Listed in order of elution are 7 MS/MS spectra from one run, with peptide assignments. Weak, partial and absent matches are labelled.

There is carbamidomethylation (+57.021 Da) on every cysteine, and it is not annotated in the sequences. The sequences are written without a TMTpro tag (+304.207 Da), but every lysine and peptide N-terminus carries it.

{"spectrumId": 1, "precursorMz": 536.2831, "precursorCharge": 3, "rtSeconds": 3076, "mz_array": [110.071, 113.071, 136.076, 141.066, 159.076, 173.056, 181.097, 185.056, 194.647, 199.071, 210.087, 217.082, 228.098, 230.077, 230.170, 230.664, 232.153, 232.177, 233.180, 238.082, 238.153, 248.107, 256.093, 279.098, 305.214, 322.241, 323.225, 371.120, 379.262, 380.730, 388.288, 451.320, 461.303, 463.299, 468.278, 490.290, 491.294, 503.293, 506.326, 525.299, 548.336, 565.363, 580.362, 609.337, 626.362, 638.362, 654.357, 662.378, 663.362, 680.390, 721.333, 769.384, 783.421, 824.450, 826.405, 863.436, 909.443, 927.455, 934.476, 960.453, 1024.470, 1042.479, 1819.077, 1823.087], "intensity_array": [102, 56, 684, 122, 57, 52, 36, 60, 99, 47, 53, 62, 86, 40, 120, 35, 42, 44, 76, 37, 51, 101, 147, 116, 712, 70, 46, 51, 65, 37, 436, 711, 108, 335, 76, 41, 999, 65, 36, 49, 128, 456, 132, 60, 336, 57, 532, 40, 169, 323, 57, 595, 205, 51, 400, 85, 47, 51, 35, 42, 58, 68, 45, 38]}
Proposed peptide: WYN[Deamidated]GTDNK (almost certain)
Monoisotopic mass: 1605.8284 Da; Bond coverage: 7 of 7; Protein: Aspartate aminotransferase, cytoplasmic (Got1, P13221)
Explained peaks: 491.294 b1, 305.214 intact tag, 451.320 y1, 136.076 imm(Y), 769.384 b3, 654.357 b2, 565.363 y2, 826.405 b4, 626.362 a2, 463.299 a1, 680.390 y3, 663.362 y3-NH3, 548.336 y2-NH3, 141.066 internal GT-H2O, 279.098 internal YN[Deamidated], 1042.479 b6, 217.082 internal TD, 1024.470 b6-H2O, 159.076 internal GT, 173.056 internal N[Deamidated]G, 927.455 b5, 199.071 internal TD-H2O, 909.443 b5-H2O, 662.378 y3-H2O, 230.077 internal DN

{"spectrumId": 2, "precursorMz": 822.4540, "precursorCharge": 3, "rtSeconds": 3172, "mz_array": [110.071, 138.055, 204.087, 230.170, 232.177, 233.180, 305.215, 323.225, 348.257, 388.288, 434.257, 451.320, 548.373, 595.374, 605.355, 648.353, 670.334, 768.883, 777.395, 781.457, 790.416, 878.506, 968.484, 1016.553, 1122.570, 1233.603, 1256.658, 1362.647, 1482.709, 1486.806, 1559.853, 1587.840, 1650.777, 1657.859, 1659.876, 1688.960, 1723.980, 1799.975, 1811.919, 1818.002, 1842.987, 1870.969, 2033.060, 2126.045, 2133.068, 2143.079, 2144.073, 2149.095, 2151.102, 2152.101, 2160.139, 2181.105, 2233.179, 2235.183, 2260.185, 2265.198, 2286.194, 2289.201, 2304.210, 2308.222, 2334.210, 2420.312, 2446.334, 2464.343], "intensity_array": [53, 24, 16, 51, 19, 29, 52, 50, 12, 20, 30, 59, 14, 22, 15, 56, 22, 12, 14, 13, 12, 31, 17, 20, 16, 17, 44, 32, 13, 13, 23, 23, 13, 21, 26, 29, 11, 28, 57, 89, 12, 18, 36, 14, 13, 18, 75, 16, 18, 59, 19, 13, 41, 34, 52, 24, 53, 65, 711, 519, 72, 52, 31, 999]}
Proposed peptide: no peptide assigned

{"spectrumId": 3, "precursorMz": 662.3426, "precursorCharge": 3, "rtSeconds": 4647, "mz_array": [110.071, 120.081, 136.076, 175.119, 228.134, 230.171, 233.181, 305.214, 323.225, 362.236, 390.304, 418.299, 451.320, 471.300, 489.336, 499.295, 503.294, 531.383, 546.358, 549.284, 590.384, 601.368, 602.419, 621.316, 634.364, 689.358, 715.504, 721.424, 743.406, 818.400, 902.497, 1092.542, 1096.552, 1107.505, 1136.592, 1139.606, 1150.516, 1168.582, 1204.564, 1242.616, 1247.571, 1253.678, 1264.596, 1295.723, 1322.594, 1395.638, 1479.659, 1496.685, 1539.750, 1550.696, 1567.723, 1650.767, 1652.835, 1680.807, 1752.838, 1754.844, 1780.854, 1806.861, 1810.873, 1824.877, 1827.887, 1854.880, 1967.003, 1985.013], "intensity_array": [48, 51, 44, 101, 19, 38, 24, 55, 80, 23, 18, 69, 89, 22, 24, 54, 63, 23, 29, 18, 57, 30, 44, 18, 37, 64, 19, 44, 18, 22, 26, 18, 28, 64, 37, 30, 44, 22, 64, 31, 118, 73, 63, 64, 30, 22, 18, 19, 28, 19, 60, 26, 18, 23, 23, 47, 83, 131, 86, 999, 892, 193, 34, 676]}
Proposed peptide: LATMPPMVEGEGLASR and a sodium ion in place of a proton (+21.982 Da), position not fixed by the fragments (highly likely)
Explained peaks: 1985.013 prec, 1247.571 y12-NH3, 175.119 y1, 418.299 b1, 689.358 y7, 503.294 y5, 1264.596 y12, 1567.723 y15, 590.384 b3, 305.214 intact tag, 1150.516 y11-NH3, 721.424 b4, 1539.750 b12, 489.336 b2, 1395.638 y13, 1496.685 y14, 1550.696 y15-NH3, 1479.659 y14-NH3, 390.304 a1, 1652.835 b13

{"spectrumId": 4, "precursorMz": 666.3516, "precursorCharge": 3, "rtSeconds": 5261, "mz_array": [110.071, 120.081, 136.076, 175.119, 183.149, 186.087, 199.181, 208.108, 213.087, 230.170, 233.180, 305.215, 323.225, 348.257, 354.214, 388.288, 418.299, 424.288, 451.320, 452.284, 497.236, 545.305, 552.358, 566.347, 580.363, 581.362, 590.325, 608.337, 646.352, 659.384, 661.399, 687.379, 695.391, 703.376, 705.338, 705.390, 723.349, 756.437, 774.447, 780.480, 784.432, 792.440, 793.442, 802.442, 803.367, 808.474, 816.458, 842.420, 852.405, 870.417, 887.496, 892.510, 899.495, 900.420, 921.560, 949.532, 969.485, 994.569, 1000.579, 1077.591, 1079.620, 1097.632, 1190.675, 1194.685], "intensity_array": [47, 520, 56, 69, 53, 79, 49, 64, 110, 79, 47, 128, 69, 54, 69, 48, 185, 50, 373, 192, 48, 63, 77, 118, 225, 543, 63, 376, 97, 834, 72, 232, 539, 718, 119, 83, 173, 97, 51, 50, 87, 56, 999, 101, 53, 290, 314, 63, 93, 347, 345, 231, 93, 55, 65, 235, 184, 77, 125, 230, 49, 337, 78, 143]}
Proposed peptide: FSS[Phospho]PPPLAIGTSSPVR (more likely than not); alternatively FS[Phospho]SPPPLAIGTSSPVR (less likely)
Localization is not certain.
Protein: Ras-specific guanine nucleotide-releasing factor 1 (Rasgrf1, P28818)
Explained peaks, assuming the first: 703.376 y7, 120.081 imm(F), 608.337 b3-H3PO4, 887.496 y9, 1097.632 y11, 816.458 y8, 452.284 b1, 1194.685 y12, 305.215 intact tag, 1000.579 y10, 802.442 b5-H3PO4, 646.352 y6, 899.495 b6-H3PO4, 705.390 b4-H3PO4, 175.119 y1, 354.214 y3-NH3, 545.305 y5, 900.420 b5, 803.367 b4, 424.288 a1, 1079.620 y11-H2O

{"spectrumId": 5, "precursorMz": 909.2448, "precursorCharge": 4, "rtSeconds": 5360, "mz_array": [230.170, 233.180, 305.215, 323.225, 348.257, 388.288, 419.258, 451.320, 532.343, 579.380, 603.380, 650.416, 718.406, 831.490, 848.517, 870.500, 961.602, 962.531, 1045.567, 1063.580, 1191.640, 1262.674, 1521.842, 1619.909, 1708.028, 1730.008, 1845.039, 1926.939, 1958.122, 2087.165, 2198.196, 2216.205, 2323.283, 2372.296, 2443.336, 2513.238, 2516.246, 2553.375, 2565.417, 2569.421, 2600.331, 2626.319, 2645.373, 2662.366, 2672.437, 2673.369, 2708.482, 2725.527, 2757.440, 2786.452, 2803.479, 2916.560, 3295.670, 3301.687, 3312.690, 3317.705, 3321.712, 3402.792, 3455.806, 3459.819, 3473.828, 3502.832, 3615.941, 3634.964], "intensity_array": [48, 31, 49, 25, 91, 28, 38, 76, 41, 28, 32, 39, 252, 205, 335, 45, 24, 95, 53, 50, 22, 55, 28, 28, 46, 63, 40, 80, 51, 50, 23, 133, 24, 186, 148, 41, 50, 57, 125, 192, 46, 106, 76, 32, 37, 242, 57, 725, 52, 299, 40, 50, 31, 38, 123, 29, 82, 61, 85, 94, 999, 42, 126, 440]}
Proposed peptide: unidentified

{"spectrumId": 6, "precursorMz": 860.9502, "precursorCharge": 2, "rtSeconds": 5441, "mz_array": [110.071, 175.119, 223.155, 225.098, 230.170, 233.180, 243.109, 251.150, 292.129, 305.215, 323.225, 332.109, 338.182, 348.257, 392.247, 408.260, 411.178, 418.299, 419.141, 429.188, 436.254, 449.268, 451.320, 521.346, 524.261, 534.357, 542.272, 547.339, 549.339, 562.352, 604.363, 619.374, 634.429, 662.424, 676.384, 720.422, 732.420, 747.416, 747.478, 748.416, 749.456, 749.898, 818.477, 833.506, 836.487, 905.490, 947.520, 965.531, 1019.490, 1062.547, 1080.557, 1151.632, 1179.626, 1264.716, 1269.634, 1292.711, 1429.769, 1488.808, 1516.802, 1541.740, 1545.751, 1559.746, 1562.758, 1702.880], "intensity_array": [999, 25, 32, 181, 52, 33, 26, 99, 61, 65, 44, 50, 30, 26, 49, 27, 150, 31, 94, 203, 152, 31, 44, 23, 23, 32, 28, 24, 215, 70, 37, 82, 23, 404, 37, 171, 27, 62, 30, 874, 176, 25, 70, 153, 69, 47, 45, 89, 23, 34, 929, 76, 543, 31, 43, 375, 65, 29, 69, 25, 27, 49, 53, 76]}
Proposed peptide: MLISSEDVLHSW (almost certain)
Monoisotopic mass: 1719.8826 Da; Bond coverage: 11 of 11
Explained peaks: 110.071 imm(H), 1080.557 b7, 1179.626 b8, 662.424 b3, 1292.711 b9, 549.339 b2, 429.188 y3, 225.098 internal HS, 749.456 b4, 436.254 b1, 411.178 y3-H2O, 251.150 internal LH, 419.141 internal SSED, 965.531 b6, 1151.632 a8, 818.477 b5-H2O, 1516.802 b11, 836.487 b5, 1429.769 b10, 305.215 intact tag, 292.129 y2, 332.109 internal SED, 947.520 b6-H2O, 1062.547 b7-H2O, 223.155 internal LH-CO, 1264.716 a9, 338.182 internal LHS, 1488.808 a11, 542.272 y4, 408.260 a1, 749.898 b11-H2O++, 634.429 a3, 521.346 a2, 524.261 y4-H2O

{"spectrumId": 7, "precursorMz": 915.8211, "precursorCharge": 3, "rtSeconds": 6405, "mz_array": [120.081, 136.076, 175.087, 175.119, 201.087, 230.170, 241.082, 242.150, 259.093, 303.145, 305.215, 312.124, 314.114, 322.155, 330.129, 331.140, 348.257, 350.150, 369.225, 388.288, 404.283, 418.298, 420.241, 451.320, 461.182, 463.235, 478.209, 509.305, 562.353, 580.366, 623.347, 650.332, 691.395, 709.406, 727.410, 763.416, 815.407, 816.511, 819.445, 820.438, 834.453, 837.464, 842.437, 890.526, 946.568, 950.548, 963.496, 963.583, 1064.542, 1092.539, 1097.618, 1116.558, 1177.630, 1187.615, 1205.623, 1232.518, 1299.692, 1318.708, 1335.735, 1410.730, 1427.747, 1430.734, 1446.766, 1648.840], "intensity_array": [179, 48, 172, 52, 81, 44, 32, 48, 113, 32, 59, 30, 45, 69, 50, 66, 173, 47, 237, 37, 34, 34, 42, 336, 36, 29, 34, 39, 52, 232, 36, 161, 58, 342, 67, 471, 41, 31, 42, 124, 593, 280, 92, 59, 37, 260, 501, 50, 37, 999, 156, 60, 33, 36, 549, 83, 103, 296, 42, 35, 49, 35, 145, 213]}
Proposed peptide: DTELAEELLQW[Oxidation]FLQEEK (highly likely)
Monoisotopic mass: 2744.4406 Da; Bond coverage: 15 of 16; Protein: Clathrin heavy chain 1 (Cltc, P11442)
Explained peaks: 1092.539 b7, 834.453 b5, 1205.623 b8, 963.496 b6, 763.416 b4, 709.406 y3, 451.320 y1, 1318.708 b9, 837.464 y4, 950.548 y5, 580.366 y2, 1648.840 b11, 120.081 imm(F), 650.332 b3, 1097.618 y6, 1446.766 b10, 820.438 y4-NH3, 259.093 internal EE, 1299.692 y7, 201.087 internal AE, 322.155 internal W[Oxidation]F-CO, 331.140 internal QW[Oxidation], 305.215 intact tag, 691.395 y3-H2O, 562.353 y2-H2O, 330.129 internal AEE, 1427.747 y8, 242.150 internal LQ, 350.150 internal W[Oxidation]F, 420.241 b1, 1064.542 a7, 1187.615 b8-H2O, 1410.730 y8-NH3, 478.209 internal QW[Oxidation]F, 1177.630 a8, 303.145 internal QW[Oxidation]-CO, 241.082 internal EE-H2O, 463.235 internal W[Oxidation]FL

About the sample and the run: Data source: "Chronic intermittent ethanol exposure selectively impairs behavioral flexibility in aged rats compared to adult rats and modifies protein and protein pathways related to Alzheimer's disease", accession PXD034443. Biological source: Rattus norvegicus. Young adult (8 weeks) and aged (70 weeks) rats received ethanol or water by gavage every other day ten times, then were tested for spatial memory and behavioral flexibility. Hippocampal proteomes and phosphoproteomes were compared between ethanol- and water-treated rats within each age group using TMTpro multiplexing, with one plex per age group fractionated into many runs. The sample: material: hippocampus; time: aged (70 weeks old at start); tmt mix: ethanol gavage and water gavage rats; fraction: 3. Cleavage enzyme: trypsin. Measured on Q Exactive HF.